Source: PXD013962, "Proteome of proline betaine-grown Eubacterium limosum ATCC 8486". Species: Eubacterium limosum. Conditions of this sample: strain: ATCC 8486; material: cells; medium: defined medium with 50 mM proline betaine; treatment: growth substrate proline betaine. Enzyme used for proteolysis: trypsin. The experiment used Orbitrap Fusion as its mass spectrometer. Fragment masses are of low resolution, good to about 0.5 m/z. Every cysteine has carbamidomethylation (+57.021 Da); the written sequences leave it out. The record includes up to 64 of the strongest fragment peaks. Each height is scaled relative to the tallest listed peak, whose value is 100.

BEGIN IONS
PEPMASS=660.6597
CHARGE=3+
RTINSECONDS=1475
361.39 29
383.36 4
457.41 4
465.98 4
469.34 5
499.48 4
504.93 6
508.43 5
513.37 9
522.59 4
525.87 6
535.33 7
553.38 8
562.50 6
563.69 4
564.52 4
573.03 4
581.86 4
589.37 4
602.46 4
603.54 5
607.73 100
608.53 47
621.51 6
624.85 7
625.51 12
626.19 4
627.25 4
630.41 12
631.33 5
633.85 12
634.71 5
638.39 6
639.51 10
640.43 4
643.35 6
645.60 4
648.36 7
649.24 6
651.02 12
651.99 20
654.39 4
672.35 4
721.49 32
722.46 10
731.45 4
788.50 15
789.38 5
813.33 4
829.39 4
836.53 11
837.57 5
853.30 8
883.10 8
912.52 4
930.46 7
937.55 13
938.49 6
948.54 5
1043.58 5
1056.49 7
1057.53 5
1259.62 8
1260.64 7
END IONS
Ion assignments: 383.36 [y3]; 553.38 [y5]; 721.49 [y7]; 361.39 [y7^2]; 836.53 [y8]; 937.55 [y9]; 469.34 [y9^2]; 525.87 [y10^2]; 788.50 [y14^2]; 829.39 [b6]; 930.46 [b7]; 1043.58 [b8]; 1259.62 [b10]; 630.41 [b10^2]; 648.36 [b5-H2O]; 912.52 [b7-H2O]; 513.37 [b8-H2O^2]; 638.39 [a5]; 722.46 [y7 isotope]; 837.57 [y8 isotope]; 938.49 [y9 isotope]; 1260.64 [b10 isotope]
Assignment: M[+15.9949]KEFNYTITDPAGIHAR, probability 99%
Modified residues: oxidation on M1
Mass error: +0.1 ppm
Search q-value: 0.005
Observed mass: 1978.957 Da